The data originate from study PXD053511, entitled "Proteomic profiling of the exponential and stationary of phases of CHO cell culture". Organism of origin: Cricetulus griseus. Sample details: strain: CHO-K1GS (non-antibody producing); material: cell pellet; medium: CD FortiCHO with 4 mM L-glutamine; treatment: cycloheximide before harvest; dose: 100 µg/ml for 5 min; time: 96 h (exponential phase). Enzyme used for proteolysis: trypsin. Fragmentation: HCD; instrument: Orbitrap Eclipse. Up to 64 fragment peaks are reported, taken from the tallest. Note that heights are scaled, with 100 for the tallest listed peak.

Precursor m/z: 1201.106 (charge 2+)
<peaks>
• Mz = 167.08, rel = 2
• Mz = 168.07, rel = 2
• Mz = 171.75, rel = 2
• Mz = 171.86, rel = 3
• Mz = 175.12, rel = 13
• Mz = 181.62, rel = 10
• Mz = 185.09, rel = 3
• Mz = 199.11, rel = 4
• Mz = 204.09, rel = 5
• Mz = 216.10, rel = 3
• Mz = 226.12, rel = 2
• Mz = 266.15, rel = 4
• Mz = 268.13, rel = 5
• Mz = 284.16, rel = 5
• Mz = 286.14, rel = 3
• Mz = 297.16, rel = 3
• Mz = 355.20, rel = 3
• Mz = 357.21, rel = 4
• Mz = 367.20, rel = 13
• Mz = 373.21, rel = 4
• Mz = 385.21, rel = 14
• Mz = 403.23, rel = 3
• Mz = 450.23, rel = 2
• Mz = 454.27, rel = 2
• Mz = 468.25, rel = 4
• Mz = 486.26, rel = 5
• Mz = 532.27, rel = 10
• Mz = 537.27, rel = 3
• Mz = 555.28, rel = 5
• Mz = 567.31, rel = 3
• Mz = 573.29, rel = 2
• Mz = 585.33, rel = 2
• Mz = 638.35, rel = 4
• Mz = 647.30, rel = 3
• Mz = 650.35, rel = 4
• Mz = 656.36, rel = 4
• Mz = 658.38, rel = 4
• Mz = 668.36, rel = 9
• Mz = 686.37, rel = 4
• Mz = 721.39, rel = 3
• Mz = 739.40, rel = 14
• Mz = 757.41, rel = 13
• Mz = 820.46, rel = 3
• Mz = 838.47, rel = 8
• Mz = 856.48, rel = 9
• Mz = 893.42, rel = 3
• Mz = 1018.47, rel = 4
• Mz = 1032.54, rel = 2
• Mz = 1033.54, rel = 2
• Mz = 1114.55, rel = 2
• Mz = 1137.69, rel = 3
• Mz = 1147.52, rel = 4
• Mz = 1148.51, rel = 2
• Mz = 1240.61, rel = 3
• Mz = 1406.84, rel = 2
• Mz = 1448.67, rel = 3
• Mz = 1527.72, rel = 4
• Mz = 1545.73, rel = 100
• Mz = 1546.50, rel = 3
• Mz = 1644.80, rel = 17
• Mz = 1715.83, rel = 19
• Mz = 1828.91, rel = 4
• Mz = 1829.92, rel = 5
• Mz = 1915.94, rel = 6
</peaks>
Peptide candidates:
1. TPSVTSLAVPTTVEELEDEVER, probability 0.99
Formula: C102H169N25O41
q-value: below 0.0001
Observed mass: 2400.197 Da
Peak identities:
1545.73	y13
1715.83	y15
1644.80	y14
739.40	b8-H2O
385.21	b4
175.12	y1
757.41	b8
367.20	b4-H2O
532.27	y4
856.48	b9
668.36	b7-H2O
838.47	b9-H2O
1915.94	y17
486.26	b5
268.13	b3-H2O
284.16	PSV internal
1829.92	y16 13C
555.28	b6-H2O
199.11	b2
1147.52	y9
658.38	a7
1527.72	y13-H2O
373.21	TSLA internal
468.25	b5-H2O
686.37	b7
266.15	PSV-H2O internal
357.21	a4
1018.47	y8
1828.91	y16
1448.67	y12
286.14	b3
647.30	y5
185.09	PS internal
403.23	y3
573.29	b6
585.33	PSVTSL internal
167.08	PS-H2O internal